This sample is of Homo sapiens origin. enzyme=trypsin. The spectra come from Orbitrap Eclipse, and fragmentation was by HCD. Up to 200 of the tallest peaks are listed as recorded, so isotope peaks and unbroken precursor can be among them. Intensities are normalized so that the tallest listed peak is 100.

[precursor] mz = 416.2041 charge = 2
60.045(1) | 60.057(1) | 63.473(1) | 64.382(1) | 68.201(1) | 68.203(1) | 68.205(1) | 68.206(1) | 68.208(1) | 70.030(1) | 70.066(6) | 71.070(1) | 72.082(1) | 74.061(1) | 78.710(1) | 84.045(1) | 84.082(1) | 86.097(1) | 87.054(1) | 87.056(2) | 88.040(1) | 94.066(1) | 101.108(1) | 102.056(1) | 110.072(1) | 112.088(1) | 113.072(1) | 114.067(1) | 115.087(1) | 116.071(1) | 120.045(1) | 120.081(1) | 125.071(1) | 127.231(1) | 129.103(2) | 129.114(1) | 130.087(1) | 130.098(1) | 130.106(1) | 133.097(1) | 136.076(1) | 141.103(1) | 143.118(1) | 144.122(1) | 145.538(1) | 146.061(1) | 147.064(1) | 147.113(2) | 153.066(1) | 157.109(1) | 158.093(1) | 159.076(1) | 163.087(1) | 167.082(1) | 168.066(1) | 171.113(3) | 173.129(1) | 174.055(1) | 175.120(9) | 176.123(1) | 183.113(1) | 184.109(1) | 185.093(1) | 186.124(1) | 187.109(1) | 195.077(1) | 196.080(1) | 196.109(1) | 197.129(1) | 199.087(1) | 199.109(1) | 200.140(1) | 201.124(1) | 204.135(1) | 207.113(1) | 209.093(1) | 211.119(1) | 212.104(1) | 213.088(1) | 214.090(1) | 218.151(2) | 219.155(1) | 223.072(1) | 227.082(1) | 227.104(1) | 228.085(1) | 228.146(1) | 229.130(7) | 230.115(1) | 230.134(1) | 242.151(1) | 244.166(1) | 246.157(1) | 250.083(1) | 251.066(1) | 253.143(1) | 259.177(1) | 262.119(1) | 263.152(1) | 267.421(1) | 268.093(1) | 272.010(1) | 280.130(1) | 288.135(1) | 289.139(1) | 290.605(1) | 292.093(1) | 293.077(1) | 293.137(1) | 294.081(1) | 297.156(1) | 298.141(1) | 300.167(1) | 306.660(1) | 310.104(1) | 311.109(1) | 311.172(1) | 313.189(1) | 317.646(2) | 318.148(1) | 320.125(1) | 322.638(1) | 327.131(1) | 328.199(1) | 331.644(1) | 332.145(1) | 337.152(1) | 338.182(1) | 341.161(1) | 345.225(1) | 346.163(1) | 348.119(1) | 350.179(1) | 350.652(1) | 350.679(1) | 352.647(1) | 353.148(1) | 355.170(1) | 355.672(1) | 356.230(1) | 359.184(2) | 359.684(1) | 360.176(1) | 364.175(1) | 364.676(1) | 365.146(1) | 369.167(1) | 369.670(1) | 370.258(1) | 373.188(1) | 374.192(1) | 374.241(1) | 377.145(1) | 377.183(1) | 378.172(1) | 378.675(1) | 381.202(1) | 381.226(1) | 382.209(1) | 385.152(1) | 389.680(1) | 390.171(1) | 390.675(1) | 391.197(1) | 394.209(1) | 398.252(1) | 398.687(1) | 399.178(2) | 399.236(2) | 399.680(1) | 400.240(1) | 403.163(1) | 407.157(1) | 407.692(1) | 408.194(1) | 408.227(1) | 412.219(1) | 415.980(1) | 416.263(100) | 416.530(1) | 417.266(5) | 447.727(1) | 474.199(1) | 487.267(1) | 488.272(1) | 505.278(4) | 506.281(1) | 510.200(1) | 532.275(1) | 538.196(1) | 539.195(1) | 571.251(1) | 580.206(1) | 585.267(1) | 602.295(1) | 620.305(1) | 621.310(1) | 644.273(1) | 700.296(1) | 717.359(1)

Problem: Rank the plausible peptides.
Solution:
1. NPDPW(+3.99)AK [0.90]

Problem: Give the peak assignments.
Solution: 70.066 (imm P), 71.070 (imm P isotope), 84.082 (imm K-NH3), 87.056 (a_1), 88.040 (imm D), 101.108 (imm K), 129.103 (y_1-H2O), 130.087 (y_1-NH3), 147.113 (y_1), 184.109 (a_2), 195.077 (b_2-NH3), 196.080 (b_2-NH3 isotope), 200.140 (y_2-H2O), 201.124 (y_2-NH3), 212.104 (b_2), 218.151 (y_2), 219.155 (y_2 isotope), 253.143 (y_4++), 310.104 (b_3-NH3), 311.109 (b_3-NH3 isotope), 327.131 (b_3), 350.179 (y_6-H2O++), 350.679 (y_6-H2O++ isotope), 359.184 (y_6++), 359.684 (y_6++ isotope), 391.197 (y_3-NH3), 403.163 (DPW(+3.99) internal), 407.157 (b_4-NH3), 407.692 (precursor-NH3++), 408.194 (precursor-NH3++ isotope), 408.227 (y_3), 474.199 (DPW(+3.99)A internal), 487.267 (y_4-H2O), 488.272 (y_4-H2O isotope), 505.278 (y_4), 506.281 (y_4 isotope), 571.251 (PDPW(+3.99)A internal), 602.295 (y_5-H2O), 620.305 (y_5), 621.310 (y_5 isotope), 717.359 (y_6)

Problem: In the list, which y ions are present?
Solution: y1, y2, y3, y4, y5 and y6.